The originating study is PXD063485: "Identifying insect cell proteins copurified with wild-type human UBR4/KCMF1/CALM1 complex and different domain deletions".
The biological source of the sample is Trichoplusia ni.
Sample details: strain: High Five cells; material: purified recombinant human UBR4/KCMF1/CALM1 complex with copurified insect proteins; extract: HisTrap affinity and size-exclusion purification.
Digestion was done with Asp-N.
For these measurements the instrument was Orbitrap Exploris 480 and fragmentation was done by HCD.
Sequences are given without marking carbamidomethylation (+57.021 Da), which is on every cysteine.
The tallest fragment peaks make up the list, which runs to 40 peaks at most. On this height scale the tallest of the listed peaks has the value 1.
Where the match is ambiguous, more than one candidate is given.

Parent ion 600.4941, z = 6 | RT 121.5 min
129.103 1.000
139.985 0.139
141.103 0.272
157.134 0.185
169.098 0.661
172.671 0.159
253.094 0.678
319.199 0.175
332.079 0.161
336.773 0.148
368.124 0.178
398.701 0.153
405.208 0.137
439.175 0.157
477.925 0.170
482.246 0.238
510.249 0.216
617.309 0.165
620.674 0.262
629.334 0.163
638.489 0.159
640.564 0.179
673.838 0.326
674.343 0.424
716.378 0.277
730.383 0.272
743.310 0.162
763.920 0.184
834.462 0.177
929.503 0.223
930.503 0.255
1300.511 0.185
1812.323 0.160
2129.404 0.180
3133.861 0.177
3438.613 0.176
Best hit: DHWLMHAKIVDLPAIIESLKTIDNKSFYKTA, probability 90%
Molecular formula: C166H261N41O46S
Calculated mass: 3596.9065 Da
Intensity explained: 29%
Backbone bonds with an ion: 8 of 30
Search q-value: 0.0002
Source protein: Transcription initiation factor TFIID subunit 7-like (LOC113504832, A0A7E5WQR1)
Residues: 60-90
Taxon: Trichoplusia ni
What each peak is: 253.094 is b2, 319.199 is y3, 439.175 is b3, 510.249 is b8(2+), 629.334 is y5, 673.838 is b11(2+), 674.343 is b11(2+) isotope, 730.383 is b12(2+), 929.503 is y16(2+)